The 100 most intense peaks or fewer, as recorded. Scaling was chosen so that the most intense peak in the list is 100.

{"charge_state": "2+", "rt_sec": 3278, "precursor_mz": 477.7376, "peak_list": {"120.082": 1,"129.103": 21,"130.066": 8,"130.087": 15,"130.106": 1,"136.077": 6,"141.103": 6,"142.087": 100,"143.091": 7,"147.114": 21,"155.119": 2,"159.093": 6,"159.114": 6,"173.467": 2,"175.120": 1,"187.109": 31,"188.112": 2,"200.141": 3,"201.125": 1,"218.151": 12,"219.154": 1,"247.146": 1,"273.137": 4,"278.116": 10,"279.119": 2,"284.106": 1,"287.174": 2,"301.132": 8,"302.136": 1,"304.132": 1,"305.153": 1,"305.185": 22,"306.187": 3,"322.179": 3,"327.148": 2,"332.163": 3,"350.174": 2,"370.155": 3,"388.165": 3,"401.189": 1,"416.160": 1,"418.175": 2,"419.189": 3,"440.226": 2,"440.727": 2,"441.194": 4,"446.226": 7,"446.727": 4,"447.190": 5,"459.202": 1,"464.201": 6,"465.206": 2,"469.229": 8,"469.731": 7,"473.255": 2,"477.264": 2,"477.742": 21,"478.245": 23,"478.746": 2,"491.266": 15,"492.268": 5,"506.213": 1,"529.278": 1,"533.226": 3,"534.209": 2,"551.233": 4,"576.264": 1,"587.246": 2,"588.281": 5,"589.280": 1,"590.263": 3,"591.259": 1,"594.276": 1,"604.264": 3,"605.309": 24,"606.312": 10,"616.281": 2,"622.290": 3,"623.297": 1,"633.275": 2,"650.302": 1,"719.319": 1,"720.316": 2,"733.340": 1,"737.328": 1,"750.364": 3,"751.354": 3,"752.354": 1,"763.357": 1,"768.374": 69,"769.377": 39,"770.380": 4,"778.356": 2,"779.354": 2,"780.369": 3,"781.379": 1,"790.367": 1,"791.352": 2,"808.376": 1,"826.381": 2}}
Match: K[+58.0055]YNWSAK - 0.75; or something unlisted - 0.25
Matched peaks: y1 147.11, y2 218.15, y3 305.19, y4 491.27, y5 605.31, y6 768.37, b2 350.17, b4 650.30, b5 737.33, b6 808.38, y1-H2O 129.10, y1-NH3 130.09, y2-H2O 200.14, y2-NH3 201.13, y3-H2O 287.17, y4-H2O 473.26, y5-NH3 588.28, y6-H2O 750.36, y6-NH3 751.35, b2-H2O 332.16, b3-NH3 447.19, b4-NH3 633.28, b5-H2O 719.32, a1 159.11, a2 322.18, a6 780.37, precursor-NH3(2+) 469.23, precursor(2+) 477.74, internal NW-CO 273.14, internal YN 278.12, internal NW 301.13, internal NWS-H2O 370.16, internal NWS 388.17, internal NWSA 459.20, internal YNWS 551.23, imm. Y 136.08, imm. W 159.09, y1-H2O M+1 130.11, y2 M+1 219.15, internal YN M+1 279.12, internal NW M+1 302.14, y3 M+1 306.19, precursor-NH3(2+) M+1 469.73, precursor(2+) M+1 478.25, precursor(2+) M+2 478.75, y4 M+1 492.27, y5-NH3 M+1 589.28, y5 M+1 606.31, y6-NH3 M+1 752.35, y6 M+1 769.38, y6 M+2 770.38, a6 M+1 781.38

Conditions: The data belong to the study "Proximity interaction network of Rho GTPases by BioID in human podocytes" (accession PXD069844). Species sampled: Homo sapiens. The sample: material: immortalized podocytes, streptavidin pulldown; treatment: BioID bait Rac1; genotype: wild type. Proteins were proteolysed with trypsin. Instrument | Orbitrap Fusion.